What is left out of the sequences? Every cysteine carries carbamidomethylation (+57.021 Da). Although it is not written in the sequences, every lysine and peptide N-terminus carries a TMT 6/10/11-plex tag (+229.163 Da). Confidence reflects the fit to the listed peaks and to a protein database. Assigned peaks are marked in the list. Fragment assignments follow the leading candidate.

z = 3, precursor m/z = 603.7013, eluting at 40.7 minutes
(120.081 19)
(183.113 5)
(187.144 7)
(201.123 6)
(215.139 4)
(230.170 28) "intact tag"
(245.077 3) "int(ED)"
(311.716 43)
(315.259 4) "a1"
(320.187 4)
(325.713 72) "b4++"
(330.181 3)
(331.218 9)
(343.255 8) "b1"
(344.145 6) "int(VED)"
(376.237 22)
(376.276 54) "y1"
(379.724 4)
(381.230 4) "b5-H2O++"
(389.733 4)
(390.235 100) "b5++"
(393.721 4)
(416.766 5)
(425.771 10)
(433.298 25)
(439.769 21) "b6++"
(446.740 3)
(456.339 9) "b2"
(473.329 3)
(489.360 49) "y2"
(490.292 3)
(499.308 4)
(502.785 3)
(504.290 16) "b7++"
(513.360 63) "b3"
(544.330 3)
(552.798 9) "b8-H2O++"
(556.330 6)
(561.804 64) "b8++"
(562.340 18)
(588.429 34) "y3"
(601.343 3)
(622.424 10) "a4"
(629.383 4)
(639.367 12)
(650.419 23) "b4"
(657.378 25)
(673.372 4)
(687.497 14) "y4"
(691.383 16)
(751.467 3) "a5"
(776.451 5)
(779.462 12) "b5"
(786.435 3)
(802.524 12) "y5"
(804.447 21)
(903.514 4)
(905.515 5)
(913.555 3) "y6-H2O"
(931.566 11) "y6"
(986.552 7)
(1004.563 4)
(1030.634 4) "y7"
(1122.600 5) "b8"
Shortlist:
- LLGHEVEDVVIK | 99%
PTMs: only the fixed ones
Chemical formula: C77[13C]8H143N17[15N]2O23
Mass error: +0.4 ppm
Backbone bonds with an ion: 11 of 11
Measured neutral mass: 1808.082 Da

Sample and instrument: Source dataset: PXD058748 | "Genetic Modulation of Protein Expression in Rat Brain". Species of origin: Rattus norvegicus. Protease: trypsin. Spectra were recorded on Orbitrap Fusion using HCD fragmentation.